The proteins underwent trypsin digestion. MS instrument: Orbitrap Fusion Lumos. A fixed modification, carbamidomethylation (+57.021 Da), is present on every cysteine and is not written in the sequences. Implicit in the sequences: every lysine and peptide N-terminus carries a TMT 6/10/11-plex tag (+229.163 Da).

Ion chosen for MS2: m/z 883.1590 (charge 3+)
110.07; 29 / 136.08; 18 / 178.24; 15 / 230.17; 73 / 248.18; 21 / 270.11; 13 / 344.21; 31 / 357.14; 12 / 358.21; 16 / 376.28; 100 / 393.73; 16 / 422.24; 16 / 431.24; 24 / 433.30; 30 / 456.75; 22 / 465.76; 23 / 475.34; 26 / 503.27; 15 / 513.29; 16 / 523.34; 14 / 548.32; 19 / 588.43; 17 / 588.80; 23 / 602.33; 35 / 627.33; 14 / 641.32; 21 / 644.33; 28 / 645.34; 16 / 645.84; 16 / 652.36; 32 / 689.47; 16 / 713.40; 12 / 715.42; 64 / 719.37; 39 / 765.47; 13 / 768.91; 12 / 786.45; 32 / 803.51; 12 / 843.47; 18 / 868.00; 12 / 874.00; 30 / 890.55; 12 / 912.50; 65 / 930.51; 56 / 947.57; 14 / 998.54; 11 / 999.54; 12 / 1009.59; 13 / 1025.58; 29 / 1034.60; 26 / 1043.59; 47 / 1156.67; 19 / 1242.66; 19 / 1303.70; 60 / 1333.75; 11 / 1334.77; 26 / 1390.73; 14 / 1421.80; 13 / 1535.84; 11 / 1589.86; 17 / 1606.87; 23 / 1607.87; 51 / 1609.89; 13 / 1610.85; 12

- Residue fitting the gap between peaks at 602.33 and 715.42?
  The interval measures 113.09 and matches leucine or isoleucine (L/I), residue mass 113.08.

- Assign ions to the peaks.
  whole tag	230.17
internal PGD	270.11
internal SPGD	357.14
y(1)	376.28
y(2)	475.34
b(3)	503.27
y(3)	588.43
b(4)	602.33
y(11)(2+)	652.36
y(4)	689.47
b(5)	715.42
b(6)	786.45
y(5)	803.51
b(7)	843.47
y(6)	890.55
b(8)-H2O	912.50
b(8)	930.51
y(7)	947.57
b(9)-H2O	1025.58
y(8)	1034.60
b(9)	1043.59
b(10)	1156.67
y(11)	1303.70
y(12)	1390.73

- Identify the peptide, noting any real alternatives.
  ADSVLAGSLITSPGDSGSNTLVK
Match confidence: 0.99

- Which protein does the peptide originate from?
  Eukaryotic translation initiation factor 2 alpha kinase 2 (EIF2AK2, A0ABI7XKS8), residues 177 to 199.

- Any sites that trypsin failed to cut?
  No missed cleavages.